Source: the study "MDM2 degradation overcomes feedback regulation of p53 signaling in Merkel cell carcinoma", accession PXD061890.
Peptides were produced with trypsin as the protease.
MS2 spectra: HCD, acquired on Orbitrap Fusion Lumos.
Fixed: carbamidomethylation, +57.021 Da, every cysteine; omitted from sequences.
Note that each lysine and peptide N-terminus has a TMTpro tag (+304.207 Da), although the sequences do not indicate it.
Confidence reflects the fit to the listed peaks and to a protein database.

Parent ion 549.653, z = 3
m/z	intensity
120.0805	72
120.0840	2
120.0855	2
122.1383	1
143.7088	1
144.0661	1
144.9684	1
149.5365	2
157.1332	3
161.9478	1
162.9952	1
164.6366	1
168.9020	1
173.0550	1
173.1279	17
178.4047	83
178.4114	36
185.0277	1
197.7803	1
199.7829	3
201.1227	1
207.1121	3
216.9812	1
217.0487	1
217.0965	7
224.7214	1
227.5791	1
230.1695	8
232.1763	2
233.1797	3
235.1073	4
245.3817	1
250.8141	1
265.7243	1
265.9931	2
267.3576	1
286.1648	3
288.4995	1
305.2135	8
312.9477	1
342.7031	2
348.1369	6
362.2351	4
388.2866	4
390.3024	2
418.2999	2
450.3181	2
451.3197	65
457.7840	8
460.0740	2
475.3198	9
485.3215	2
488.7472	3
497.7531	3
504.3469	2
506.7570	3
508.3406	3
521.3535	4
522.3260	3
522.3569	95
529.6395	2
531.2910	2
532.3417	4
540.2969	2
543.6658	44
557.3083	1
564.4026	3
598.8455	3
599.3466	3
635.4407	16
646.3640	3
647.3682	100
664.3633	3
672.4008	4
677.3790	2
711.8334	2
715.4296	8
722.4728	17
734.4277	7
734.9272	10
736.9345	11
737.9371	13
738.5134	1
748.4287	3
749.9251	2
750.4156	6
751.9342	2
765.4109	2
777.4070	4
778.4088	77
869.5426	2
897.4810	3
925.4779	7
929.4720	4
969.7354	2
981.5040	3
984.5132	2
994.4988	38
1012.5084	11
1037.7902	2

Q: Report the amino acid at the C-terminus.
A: K = lysine.

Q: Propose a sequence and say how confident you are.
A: {"GLGDMFSLAK": "almost certain, 99%"}

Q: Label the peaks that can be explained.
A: F immonium at 120.0805, GD internal at 173.0550, SL-CO internal at 173.1279, SL internal at 201.1227, FS-CO internal at 207.1121, FS-H2O internal at 217.0965, FS internal at 235.1073, tag ion at 305.2135, b1 at 362.2351, y1 at 451.3197, b2 at 475.3198, a3 at 504.3469, y2 at 522.3569, b3 at 532.3417, y3 at 635.4407, b4 at 647.3682, y4 at 722.4728, a5 at 750.4156, b5 at 778.4088, y5 at 869.5426, a6 at 897.4810, b6 at 925.4779, a7 at 984.5132, b7-H2O at 994.4988, b7 at 1012.5084

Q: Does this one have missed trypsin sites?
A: Count: 0.

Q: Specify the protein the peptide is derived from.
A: Isoform 8 of Partitioning defective 3 homolog (PARD3, Q8TEW0-8), residues 1016 to 1025.